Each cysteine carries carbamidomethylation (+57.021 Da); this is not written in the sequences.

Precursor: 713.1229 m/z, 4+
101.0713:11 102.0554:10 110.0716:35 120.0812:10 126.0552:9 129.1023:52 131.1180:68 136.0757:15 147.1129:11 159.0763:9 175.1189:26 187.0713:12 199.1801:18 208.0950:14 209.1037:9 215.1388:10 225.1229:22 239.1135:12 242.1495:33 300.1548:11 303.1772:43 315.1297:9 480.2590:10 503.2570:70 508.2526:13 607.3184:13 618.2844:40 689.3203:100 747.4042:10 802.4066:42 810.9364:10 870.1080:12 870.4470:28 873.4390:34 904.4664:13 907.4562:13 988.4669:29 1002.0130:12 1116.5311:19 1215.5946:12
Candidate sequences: {"LQGEIAHVKKQCKNVQDAIADAEQR": "good"}
Mods: only the fixed ones | Formula: C119H201N39O40S | Monoisotopic mass: 2848.4614 Da | Bonds covered: 11 of 24 | Neutral mass: 2848.462 Da | Residues whose order the peaks leave open: L1-Q2, G3-N14, A22-E23
Labelled peaks: y1 (175.1189) | y2 (303.1772) | y4 (503.2570) | y5 (618.2844) | y6 (689.3203) | y7 (802.4066) | y8 (873.4390) | y9 (988.4669) | y10 (1116.5311) | y11 (1215.5946) | y23^3 (870.1080) | b2 (242.1495) | b2-NH3 (225.1229) | GE-CO internal (159.0763) | GE internal (187.0713) | AH internal (209.1037) | GEI internal (300.1548) | QGE internal (315.1297) | imm(Q) (101.0713) | imm(E) (102.0554) | imm(H) (110.0716) | y23^3 13C (870.4470)

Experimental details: Sampled organism(s): Homo sapiens. Enzymatic digestion was performed using trypsin. Fragmentation type: HCD.